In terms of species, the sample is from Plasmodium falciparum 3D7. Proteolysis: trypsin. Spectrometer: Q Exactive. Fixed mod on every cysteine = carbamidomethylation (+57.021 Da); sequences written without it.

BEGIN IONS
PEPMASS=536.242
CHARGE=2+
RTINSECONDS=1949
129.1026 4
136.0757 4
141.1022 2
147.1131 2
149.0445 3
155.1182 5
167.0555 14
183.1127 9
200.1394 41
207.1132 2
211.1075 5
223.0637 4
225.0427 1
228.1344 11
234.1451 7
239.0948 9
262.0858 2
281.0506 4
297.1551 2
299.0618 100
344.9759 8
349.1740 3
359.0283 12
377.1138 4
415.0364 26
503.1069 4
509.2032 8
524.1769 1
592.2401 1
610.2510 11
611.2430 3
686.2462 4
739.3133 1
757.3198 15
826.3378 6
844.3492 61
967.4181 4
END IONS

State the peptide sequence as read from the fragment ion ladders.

Charge 2+ and m/z 536.242 put the neutral mass of the precursor at 1070.469 Da.

From the C-terminus, the y series, with water plus one proton (19.018) as its origin:
y1 147.1131: +128.0953 = K
y2 234.1451: +87.0320 = S
y3 349.1740: +115.0289 = D
y4 509.2032: +160.0292 = C(+57.02)
y5 610.2510: +101.0478 = T
y6 757.3198: +147.0688 = F
y7 844.3492: +87.0294 = S
From the end of the y ladder to the whole peptide (MH+): 227.13 = a gap that may be A + R, or L/I + N, or Q + V (this step gives no order)

Partial sequence: [227.13]SFTCDSK.

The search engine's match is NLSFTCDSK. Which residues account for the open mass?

The gap of 227.13 is NL, calculated 227.127.
The whole peptide comes to 1070.470 Da, against 1070.469 measured.

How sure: high
Peaks accounted for:
* 129.1026 = y1-H2O
* 147.1131 = y1
* 200.1394 = a2
* 211.1075 = b2-NH3
* 228.1344 = b2
* 234.1451 = y2
* 262.0858 = int. TC
* 297.1551 = b3-H2O
* 349.1740 = y3
* 377.1138 = int. TCD
* 509.2032 = y4
* 592.2401 = y5-H2O
* 610.2510 = y5
* 739.3133 = y6-H2O
* 757.3198 = y6
* 826.3378 = y7-H2O
* 844.3492 = y7